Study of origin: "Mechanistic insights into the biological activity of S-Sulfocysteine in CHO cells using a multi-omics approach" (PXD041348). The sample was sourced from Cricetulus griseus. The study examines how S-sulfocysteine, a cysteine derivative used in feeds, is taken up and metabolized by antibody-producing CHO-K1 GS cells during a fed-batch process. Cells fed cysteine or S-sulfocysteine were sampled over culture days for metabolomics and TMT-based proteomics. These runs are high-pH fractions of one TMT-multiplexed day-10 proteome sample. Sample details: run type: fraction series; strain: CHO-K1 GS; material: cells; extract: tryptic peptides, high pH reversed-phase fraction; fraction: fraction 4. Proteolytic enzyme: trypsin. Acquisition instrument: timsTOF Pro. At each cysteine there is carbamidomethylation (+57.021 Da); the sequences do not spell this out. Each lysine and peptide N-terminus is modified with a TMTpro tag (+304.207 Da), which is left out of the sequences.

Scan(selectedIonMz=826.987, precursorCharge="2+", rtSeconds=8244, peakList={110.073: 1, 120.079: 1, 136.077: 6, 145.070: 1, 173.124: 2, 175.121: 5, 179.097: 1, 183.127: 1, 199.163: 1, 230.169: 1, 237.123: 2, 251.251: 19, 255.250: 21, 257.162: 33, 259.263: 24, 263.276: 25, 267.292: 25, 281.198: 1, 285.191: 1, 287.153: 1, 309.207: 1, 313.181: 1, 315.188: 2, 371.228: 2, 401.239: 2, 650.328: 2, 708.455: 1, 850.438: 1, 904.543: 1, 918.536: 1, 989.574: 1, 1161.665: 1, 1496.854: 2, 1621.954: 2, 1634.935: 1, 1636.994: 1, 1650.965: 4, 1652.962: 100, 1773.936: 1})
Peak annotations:
175.121 y1
904.543 b6
1652.962 parent
136.077 imm. Y
First choice: SISLAQYLINAR
Estimated confidence: 0.60
Lower-ranked matches: other (prob. 0.40)